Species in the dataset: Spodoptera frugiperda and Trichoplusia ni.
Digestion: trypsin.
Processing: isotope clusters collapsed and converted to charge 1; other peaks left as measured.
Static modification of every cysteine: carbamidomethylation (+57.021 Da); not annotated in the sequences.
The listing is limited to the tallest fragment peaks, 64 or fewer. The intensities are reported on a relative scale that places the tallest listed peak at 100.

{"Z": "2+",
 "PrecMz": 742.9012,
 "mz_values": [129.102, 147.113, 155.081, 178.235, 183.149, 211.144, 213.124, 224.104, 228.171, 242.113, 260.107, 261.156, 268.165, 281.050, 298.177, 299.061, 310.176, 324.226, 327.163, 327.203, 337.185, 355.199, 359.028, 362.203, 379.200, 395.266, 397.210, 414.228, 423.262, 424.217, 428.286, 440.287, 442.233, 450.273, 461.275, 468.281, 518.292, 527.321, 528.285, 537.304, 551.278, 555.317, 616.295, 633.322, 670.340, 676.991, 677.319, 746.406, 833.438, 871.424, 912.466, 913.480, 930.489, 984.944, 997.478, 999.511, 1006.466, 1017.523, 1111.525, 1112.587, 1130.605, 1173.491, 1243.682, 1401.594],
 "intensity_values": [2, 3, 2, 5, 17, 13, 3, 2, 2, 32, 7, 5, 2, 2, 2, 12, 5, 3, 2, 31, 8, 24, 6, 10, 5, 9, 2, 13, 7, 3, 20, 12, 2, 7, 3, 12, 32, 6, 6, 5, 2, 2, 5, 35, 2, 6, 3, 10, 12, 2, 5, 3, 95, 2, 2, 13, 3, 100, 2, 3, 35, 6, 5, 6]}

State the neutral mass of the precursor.
1483.788 Da, found by subtracting 1.00728 from the m/z and multiplying the difference by 2.

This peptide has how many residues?
Length: 15 residues.

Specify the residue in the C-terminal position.
K, lysine.

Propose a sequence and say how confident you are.
SGPLLSPSLN[Deamidated]GVTNK (very strong)

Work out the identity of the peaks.
y1-H2O+ 129.102
y1+ 147.113
int. GP 155.081
int. PL-CO 183.149
int. PL 211.144
b3-H2O+ 224.104
b3+ 242.113
y2+ 261.156
int. GPL 268.165
int. LSP 298.177
int. PLL 324.226
a4+ 327.203
b4-H2O+ 337.185
b4+ 355.199
y3+ 362.203
a5+ 440.287
b5-H2O+ 450.273
y4+ 461.275
b5+ 468.281
y5+ 518.292
a6+ 527.321
b6-H2O+ 537.304
b6+ 555.317
y6-NH3+ 616.295
y6+ 633.322
y7+ 746.406
y8+ 833.438
y9+ 930.489
y10-H2O+ 999.511
y10+ 1017.523
y11-H2O+ 1112.587
y11+ 1130.605
y12+ 1243.682

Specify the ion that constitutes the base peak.
The identity of the m/z 1017.523 peak is y10+: the last 10 residues (SPSLNGVTNK), charge 1+.

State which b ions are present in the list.
b3, b4, b5 and b6.

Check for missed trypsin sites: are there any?
No missed sites.